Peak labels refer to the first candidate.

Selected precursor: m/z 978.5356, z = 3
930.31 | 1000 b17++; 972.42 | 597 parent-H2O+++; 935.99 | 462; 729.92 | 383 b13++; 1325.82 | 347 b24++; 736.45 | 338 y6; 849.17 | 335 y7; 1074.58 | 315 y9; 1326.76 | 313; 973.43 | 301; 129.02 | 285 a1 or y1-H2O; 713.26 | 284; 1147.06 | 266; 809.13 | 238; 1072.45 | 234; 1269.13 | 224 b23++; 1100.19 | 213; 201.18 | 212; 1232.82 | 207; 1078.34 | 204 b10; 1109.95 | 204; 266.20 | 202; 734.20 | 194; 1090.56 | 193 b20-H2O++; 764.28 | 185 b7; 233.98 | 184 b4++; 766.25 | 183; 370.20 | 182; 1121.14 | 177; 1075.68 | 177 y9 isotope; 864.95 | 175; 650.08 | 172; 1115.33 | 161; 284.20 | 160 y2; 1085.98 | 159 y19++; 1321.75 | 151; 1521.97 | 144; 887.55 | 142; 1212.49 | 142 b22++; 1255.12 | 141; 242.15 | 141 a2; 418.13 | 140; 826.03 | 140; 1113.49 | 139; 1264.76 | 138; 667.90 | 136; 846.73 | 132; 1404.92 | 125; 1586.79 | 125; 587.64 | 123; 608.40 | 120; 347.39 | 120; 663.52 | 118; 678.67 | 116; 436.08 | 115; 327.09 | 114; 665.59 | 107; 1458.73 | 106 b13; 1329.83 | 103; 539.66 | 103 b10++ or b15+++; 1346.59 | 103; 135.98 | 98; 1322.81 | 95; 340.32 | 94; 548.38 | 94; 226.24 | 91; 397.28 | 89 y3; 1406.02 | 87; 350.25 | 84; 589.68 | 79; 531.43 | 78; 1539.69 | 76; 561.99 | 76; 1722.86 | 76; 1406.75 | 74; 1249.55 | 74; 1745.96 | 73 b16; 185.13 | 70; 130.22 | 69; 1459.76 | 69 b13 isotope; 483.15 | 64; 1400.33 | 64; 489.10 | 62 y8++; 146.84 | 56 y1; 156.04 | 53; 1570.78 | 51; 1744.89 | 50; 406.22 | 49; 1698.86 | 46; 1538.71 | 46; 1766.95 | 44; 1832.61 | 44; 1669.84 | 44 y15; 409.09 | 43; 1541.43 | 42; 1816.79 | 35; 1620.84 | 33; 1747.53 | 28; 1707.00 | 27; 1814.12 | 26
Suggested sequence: RIPVQAVWAGWGHASENPKLPELLHK
Confidence: 0.99
PTMs: none; Formula: C136H209N39O34; Theoretical neutral mass: 2932.5824 Da; Precursor mass error: +0.9 ppm; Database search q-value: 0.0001; Measured neutral mass: 2932.585 Da; Order taken from the database: R1-V4, Q5-V7, W8-G10, G12-H13, A14-E16, P21-E22

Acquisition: The sample derives from Xenopus laevis. Conditions of this sample: material: egg extract; extract: biotinylated H3.3 N-terminal tail peptide pull-down, streptavidin beads. Enzymatic digestion was performed using trypsin. Fragmentation: HCD; instrument: Orbitrap Fusion. Fragments were measured at unit resolution, so match them within 0.5 m/z.